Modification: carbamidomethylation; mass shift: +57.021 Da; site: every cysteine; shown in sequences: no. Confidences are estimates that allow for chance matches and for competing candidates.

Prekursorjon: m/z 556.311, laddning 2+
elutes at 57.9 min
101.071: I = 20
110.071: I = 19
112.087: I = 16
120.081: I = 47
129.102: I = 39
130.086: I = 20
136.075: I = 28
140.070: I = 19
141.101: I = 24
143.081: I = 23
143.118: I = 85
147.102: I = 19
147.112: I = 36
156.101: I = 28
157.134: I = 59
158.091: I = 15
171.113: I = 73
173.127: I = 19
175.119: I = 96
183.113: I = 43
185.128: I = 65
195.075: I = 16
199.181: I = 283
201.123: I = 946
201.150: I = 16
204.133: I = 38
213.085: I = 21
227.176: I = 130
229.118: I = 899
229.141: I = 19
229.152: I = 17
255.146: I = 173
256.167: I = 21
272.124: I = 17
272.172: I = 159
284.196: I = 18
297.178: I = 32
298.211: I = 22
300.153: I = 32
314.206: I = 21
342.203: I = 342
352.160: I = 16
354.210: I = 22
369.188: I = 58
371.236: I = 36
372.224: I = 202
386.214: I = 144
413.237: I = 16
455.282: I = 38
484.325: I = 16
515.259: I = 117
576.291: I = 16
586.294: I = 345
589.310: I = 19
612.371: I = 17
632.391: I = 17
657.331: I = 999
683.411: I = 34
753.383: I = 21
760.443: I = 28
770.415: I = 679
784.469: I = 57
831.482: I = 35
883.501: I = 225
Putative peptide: DIIIAAENPR - 99%
Mods: none
Calculated monoisotopic mass: 1110.6033 Da
Precursor neutral mass: 1110.607 Da
Order not shown by the fragments: D1-I2
Matched peaks:
112.087,imm. R-NH3
143.081,AA internal
157.134,IA-CO internal
158.091,y1-NH3
175.119,y1
185.128,IA internal
199.181,II-CO internal
201.123,a2
227.176,II internal
229.118,b2
255.146,y2-NH3
256.167,IAA internal
272.124,AAE internal
272.172,y2
298.211,IIA internal
314.206,a3
342.203,b3
369.188,y3-NH3
386.214,y3
455.282,b4
515.259,y4
586.294,y5
657.331,y6
753.383,y7-NH3
770.415,y7
883.501,y8

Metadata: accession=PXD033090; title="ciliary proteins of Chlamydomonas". The sample analysed here came from Chlamydomonas reinhardtii. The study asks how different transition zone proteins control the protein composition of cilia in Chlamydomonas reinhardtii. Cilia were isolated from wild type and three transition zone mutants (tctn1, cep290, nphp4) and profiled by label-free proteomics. Protein digestion was performed with trypsin. Acquisition: HCD on Q Exactive HF.